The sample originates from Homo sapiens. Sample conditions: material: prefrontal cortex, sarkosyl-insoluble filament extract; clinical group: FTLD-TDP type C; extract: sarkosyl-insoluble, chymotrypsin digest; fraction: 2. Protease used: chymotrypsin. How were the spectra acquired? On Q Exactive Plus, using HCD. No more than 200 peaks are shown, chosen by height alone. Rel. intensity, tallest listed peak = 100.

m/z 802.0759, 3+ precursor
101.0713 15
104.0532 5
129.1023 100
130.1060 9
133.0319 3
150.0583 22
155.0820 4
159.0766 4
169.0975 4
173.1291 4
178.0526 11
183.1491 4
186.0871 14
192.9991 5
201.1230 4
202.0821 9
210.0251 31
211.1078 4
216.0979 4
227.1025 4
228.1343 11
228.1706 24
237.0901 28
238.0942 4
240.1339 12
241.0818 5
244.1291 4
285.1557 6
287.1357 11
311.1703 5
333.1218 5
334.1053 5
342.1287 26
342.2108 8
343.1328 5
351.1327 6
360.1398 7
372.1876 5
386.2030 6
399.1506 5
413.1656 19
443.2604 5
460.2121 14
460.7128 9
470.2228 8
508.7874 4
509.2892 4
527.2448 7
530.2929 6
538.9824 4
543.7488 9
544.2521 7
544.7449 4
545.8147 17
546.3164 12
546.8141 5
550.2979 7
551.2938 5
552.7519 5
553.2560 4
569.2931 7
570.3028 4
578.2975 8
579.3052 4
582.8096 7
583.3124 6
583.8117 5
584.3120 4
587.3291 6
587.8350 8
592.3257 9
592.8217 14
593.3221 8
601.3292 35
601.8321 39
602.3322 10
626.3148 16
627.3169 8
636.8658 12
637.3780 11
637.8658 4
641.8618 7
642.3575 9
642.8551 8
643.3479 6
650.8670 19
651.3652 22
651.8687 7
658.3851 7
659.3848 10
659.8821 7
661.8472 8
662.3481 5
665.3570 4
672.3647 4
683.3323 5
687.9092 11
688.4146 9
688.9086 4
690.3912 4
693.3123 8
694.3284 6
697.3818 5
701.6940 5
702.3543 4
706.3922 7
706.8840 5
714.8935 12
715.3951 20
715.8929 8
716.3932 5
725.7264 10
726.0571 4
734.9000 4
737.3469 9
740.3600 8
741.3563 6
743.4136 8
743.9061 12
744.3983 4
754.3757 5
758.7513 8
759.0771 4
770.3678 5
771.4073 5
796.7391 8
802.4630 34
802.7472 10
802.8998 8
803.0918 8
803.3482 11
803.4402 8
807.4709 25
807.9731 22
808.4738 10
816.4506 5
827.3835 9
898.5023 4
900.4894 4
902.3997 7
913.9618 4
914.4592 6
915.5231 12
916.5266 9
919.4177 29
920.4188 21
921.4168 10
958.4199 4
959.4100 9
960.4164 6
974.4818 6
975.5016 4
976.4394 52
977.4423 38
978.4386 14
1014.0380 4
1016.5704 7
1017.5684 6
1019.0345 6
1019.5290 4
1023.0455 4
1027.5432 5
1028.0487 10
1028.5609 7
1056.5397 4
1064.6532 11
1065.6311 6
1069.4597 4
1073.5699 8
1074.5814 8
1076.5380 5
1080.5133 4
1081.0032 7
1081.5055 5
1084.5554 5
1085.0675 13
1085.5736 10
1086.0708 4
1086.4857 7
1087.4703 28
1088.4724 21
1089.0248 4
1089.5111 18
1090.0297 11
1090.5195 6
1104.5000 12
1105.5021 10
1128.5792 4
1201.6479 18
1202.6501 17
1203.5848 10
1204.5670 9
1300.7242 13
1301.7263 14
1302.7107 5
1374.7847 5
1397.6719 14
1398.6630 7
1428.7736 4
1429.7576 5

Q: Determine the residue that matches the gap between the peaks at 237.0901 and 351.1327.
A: A residue mass of 114.0429, that of asparagine (N), matches the observed gap of 114.0426.

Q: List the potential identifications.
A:
- VKNTSKGTVTGQVQGPEDKVNSM (confident)

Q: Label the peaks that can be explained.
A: y9 at 976.4394, b12^2+ iso1 at 601.8321, y9 iso1 at 977.4423, b12^2+ at 601.3292, y8 at 919.4177, y2 at 237.0901, y10-NH3 at 1087.4703, int. PED at 342.1287, b2 at 228.1706, b13^2+ iso1 at 651.3652, y1 at 150.0583, y10-NH3 iso1 at 1088.4724, y8 iso1 at 920.4188, b14^2+ iso1 at 715.3951, b13^2+ at 650.8670, b12 at 1201.6479, b12 iso1 at 1202.6501, imm(Q) at 101.0713, y9 iso2 at 978.4386, b12-NH3^2+ at 592.8217, y8^2+ at 460.2121, b13 iso1 at 1301.7263, b13 at 1300.7242, b14^2+ at 714.8935, b9 at 915.5231, y10 at 1104.5000, int. TGQ at 287.1357, b20^2+ iso1 at 1028.0487, y10 iso1 at 1105.5021, b12^2+ iso2 at 602.3322, y8 iso2 at 921.4168, y9-NH3 at 959.4100, b13-NH3^2+ at 642.3575, y10-H2O^2+ at 543.7488, b9 iso1 at 916.5266, b12-H2O^2+ at 592.3257, y8^2+ iso1 at 460.7128, int. PEDK at 470.2228, b13-NH3^2+ iso1 at 642.8551, y5 at 578.2975, b15^2+ at 743.4136, b12-NH3^2+ iso1 at 593.3221, b14^2+ iso2 at 715.8929, b3 at 342.2108, y10-H2O at 1086.4857, b10 at 1016.5704, y8-NH3 at 902.3997, int. PEDKV at 569.2931, b13-H2O^2+ at 641.8618, b13^2+ iso2 at 651.8687, y10-H2O^2+ iso1 at 544.2521, b6 at 658.3851, b18^2+ iso1 at 914.4592, int. VTGQ at 386.2030, y3 at 351.1327, b5 at 530.2929, int. GQV at 285.1557, y9-NH3 iso1 at 960.4164, b20-NH3^2+ at 1019.0345, b10 iso1 at 1017.5684, int. PED iso1 at 343.1328, b21^2+ at 1084.5554, int. PEDKVN at 683.3323, b8 at 816.4506, imm(M) at 104.0532, y3-NH3 at 334.1053, b20^2+ at 1027.5432, b14^2+ iso3 at 716.3932, b4 at 443.2604, y10^2+ at 552.7519, int. GPED at 399.1506, y3-H2O at 333.1218, y9-H2O at 958.4199, y2 iso1 at 238.0942, b15-NH3^2+ at 734.9000, y5 iso1 at 579.3052, b10^2+ at 508.7874, y10^2+ iso1 at 553.2560, y21-NH3^2+ at 1080.5133, b9-NH3 at 898.5023, b14 at 1428.7736, b18^2+ at 913.9618, y21^2+ at 1089.0248, b10^2+ iso1 at 509.2892, b20-NH3^2+ iso1 at 1019.5290

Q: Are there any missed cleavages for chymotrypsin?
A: Count: 0.

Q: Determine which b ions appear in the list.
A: b2, b3, b4, b5, b6, b8, b9, b10, b12, b13, b14, b15, b18, b20 and b21.

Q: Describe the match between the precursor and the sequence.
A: The error is -0.2 ppm, given a calculated m/z of 802.0761.